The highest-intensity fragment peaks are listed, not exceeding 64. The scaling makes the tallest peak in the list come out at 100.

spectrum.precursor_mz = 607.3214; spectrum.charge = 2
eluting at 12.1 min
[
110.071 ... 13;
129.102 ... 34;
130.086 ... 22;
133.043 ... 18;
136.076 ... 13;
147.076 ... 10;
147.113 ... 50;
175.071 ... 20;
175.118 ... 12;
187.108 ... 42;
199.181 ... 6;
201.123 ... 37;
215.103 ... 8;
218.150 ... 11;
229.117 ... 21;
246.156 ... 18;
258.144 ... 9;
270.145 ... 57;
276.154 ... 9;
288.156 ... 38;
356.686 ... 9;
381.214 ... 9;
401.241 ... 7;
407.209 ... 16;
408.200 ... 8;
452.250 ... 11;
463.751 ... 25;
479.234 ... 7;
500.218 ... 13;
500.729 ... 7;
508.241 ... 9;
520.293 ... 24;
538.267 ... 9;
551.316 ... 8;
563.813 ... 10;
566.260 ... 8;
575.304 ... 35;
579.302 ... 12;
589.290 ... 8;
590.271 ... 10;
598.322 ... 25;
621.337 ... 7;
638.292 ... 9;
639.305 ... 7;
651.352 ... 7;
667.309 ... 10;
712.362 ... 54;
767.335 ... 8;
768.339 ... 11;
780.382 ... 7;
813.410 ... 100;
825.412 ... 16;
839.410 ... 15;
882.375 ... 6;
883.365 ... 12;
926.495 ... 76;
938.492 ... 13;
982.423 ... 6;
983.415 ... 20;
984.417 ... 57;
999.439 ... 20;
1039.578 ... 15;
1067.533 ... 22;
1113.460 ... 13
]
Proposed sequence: SSILTHGELEK, 99%
Mods: none
Chemical formula: C52H88N14O19
Calculated mass: 1212.6350 Da
Error: -5.6 ppm
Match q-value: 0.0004
Protein's organism: Scophthalmus maximus
Neutral mass: 1212.628 Da
Specificity: one end was not made by the enzyme
Residues the ladder does not order: G7-E8
Fragment annotation:
147.113	y_1
276.154	y_2
575.304	y_5
712.362	y_6
356.686	y_6^2
813.410	y_7
407.209	y_7^2
926.495	y_8
463.751	y_8^2
1039.578	y_9
520.293	y_9^2
563.813	y_10^2
175.071	b_2
288.156	b_3
401.241	b_4
825.412	b_8
938.492	b_9
1067.533	b_10
129.102	y_1-18
130.086	y_1-17
258.144	y_2-18
270.145	b_3-18
621.337	b_6-18
147.076	a_2
598.322	p-18^2
201.123	internal-SI
110.071	H immonium

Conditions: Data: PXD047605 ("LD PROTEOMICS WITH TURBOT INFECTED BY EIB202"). Sample source (organism): Scophthalmus maximus. Sample details: material: liver lipid droplets; time: 48 hours post-injection; treatment: PBS injection (control). Protein cleavage by trypsin. Which instrument and fragmentation? Q Exactive HF and HCD.